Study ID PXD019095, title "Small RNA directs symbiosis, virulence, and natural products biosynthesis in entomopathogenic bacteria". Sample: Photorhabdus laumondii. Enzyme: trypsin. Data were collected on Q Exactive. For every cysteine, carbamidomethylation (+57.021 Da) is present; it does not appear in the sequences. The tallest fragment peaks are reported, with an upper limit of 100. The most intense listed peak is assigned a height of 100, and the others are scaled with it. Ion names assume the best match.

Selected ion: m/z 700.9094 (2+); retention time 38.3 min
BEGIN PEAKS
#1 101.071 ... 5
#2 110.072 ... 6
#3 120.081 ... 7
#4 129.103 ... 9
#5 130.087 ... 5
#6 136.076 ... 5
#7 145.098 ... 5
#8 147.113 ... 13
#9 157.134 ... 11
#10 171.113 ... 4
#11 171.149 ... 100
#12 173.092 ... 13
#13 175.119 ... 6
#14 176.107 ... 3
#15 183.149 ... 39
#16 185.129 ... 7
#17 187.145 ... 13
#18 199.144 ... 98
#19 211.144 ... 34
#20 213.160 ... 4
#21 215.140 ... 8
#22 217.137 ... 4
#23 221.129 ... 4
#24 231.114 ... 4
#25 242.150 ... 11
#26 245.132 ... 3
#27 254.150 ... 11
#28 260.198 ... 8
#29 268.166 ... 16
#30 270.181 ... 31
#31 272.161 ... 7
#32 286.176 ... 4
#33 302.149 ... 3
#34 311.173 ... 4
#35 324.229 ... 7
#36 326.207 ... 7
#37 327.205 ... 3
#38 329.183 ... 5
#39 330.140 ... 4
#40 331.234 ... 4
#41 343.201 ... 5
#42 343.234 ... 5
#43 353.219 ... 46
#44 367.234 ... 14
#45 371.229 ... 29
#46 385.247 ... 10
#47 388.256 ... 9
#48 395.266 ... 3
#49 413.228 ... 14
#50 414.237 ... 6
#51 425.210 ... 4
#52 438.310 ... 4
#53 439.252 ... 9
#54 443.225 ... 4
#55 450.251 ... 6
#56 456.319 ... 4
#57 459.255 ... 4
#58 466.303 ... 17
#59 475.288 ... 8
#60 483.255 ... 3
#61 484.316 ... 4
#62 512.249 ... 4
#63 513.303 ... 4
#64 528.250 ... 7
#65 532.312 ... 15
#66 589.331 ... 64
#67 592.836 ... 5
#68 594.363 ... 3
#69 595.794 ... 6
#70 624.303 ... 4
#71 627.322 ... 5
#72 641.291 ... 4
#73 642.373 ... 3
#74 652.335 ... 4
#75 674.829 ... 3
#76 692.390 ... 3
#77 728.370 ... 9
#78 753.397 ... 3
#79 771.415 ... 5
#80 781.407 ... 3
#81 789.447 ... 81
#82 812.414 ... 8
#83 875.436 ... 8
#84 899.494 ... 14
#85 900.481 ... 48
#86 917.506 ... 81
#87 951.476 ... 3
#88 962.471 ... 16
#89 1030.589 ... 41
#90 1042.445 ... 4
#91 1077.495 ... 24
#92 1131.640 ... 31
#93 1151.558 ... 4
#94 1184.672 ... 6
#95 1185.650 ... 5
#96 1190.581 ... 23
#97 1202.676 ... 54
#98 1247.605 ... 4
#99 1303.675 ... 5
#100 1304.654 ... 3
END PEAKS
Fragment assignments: 101.071 [imm(Q)] | 129.103 [y1-H2O] | 130.087 [y1-NH3] | 145.098 [internal AT-CO] | 147.113 [y1] | 157.134 [internal AL-CO] | 171.113 [internal VA] | 171.149 [a2] | 173.092 [internal AT] | 185.129 [internal AL] | 187.145 [internal TI-CO] | 199.144 [b2] | 215.140 [internal TI] | 242.150 [internal IQ] | 254.150 [internal VAT-H2O] | 260.198 [y2] | 268.166 [internal ATI-H2O] | 270.181 [b3] | 272.161 [internal VAT] | 286.176 [internal ATI] | 311.173 [internal IQS-H2O] | 329.183 [internal IQS] | 331.234 [y3] | 343.201 [y8-NH3^2] | 343.234 [a4] | 353.219 [b4-H2O] | 371.229 [b4] | 385.247 [internal VATI] | 388.256 [y4] | 414.237 [internal ATIQ] | 450.251 [y10-H2O^2] | 456.319 [a5] | 459.255 [y10^2] | 466.303 [b5-H2O] | 475.288 [y5] | 484.316 [b5] | 532.312 [y6] | 589.331 [y7] | 592.836 [y13-H2O^2] | 594.363 [b6-H2O] | 642.373 [y14-H2O^2] | 692.390 [prec-NH3^2] | 789.447 [y9] | 899.494 [y10-H2O] | 900.481 [y10-NH3] | 917.506 [y10] | 1030.589 [y11] | 1131.640 [y12] | 1184.672 [y13-H2O] | 1185.650 [y13-NH3] | 1202.676 [y13]
Match: VVATIQSLGGSGALK
Conf.: 99%
Runners-up: none
Molecular formula: C61H109N17O20
Bond coverage: 12 of 14
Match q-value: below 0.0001
Precursor neutral mass: 1399.804 Da
Probable co-eluting peptide: PLLDSFTVDHTR (2+, m/z 700.86): 175.119 [y1] | 211.144 [b2] | 324.229 [b3] | 413.228 [y3] | 439.252 [b4] | 528.250 [y4] | 627.322 [y5] | 728.370 [y6] | 875.436 [y7] | 962.471 [y8] | 1077.495 [y9] | 1190.581 [y10] | 1303.675 [y11]